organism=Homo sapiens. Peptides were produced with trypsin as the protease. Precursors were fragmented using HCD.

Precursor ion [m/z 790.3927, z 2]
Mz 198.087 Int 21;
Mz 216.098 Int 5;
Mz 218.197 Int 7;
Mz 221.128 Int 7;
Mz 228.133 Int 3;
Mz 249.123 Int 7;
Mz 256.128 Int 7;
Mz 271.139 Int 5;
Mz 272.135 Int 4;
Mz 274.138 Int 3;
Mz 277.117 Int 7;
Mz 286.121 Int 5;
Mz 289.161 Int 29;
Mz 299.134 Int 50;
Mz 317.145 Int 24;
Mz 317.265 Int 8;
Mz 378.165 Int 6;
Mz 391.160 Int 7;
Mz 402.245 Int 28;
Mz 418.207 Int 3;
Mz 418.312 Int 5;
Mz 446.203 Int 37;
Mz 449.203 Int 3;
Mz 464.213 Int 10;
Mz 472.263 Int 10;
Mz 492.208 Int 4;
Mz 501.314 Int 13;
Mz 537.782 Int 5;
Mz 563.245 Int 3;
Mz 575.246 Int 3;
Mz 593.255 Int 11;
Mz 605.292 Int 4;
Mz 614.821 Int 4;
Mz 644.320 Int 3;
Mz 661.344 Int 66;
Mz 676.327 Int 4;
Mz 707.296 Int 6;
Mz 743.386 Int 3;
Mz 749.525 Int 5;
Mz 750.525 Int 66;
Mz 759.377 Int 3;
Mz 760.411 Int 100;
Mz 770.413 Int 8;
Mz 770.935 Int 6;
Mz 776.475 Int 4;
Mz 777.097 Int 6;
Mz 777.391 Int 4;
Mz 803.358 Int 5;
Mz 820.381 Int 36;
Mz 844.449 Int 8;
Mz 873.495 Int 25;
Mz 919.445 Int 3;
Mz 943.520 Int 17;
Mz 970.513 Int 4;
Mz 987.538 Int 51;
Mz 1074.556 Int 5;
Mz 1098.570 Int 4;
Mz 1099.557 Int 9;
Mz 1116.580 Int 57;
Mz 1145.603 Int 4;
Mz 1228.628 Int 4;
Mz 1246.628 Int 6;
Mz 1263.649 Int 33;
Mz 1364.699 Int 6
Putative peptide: [Carbamyl]-TATFENIVC[Carbamidomethyl]VLNR
Confidence in the match: probable
Lower-ranked matches: n/a
PTMs: carbamylation on the N-terminus and carbamidomethylation on C9
Formula: C67H110N20O22S
Theoretical neutral mass: 1578.7824 Da
Error: -7.3 ppm
Cleavages seen: 10 of 12
Protein match: TNF receptor-associated factor 2 (TRAF2, Q12933)
Precursor neutral mass: 1578.771 Da
Order not fixed by the main ion series: T1-A2, N12-R13
Matched peaks:
Mz 198.087 Int 21 [b2-H2O];
Mz 216.098 Int 5 [b2];
Mz 218.197 Int 7 [unknown];
Mz 221.128 Int 7 [internal-TF-CO];
Mz 228.133 Int 3 [internal-NI];
Mz 249.123 Int 7 [internal-TF];
Mz 256.128 Int 7 [unknown];
Mz 271.139 Int 5 [unknown];
Mz 272.135 Int 4 [y2-NH3];
Mz 274.138 Int 3 [unknown];
Mz 277.117 Int 7 [internal-FE];
Mz 286.121 Int 5 [unknown];
Mz 289.161 Int 29 [y2];
Mz 299.134 Int 50 [b3-H2O];
Mz 317.145 Int 24 [b3];
Mz 317.265 Int 8 [unknown];
Mz 378.165 Int 6 [internal-TFE];
Mz 391.160 Int 7 [internal-FEN];
Mz 402.245 Int 28 [y3];
Mz 418.207 Int 3 [unknown];
Mz 418.312 Int 5 [unknown];
Mz 446.203 Int 37 [b4-H2O];
Mz 449.203 Int 3 [internal-ATFE];
Mz 464.213 Int 10 [b4];
Mz 472.263 Int 10 [unknown];
Mz 492.208 Int 4 [internal-TFEN];
Mz 501.314 Int 13 [y4];
Mz 537.782 Int 5 [unknown];
Mz 563.245 Int 3 [unknown];
Mz 575.246 Int 3 [b5-H2O];
Mz 593.255 Int 11 [b5];
Mz 605.292 Int 4 [unknown];
Mz 614.821 Int 4 [unknown];
Mz 644.320 Int 3 [y5-NH3];
Mz 661.344 Int 66 [y5];
Mz 676.327 Int 4 [unknown];
Mz 707.296 Int 6 [b6];
Mz 743.386 Int 3 [y6-NH3];
Mz 749.525 Int 5 [unknown];
Mz 750.525 Int 66 [unknown];
Mz 759.377 Int 3 [unknown];
Mz 760.411 Int 100 [y6];
Mz 770.413 Int 8 [unknown];
Mz 770.935 Int 6 [unknown];
Mz 776.475 Int 4 [unknown];
Mz 777.097 Int 6 [unknown];
Mz 777.391 Int 4 [unknown];
Mz 803.358 Int 5 [b7-NH3];
Mz 820.381 Int 36 [b7];
Mz 844.449 Int 8 [unknown];
Mz 873.495 Int 25 [y7];
Mz 919.445 Int 3 [b8];
Mz 943.520 Int 17 [unknown];
Mz 970.513 Int 4 [y8-NH3];
Mz 987.538 Int 51 [y8];
Mz 1074.556 Int 5 [unknown];
Mz 1098.570 Int 4 [y9-H2O];
Mz 1099.557 Int 9 [y9-NH3];
Mz 1116.580 Int 57 [y9];
Mz 1145.603 Int 4 [unknown];
Mz 1228.628 Int 4 [unknown];
Mz 1246.628 Int 6 [y10-NH3];
Mz 1263.649 Int 33 [y10];
Mz 1364.699 Int 6 [y11]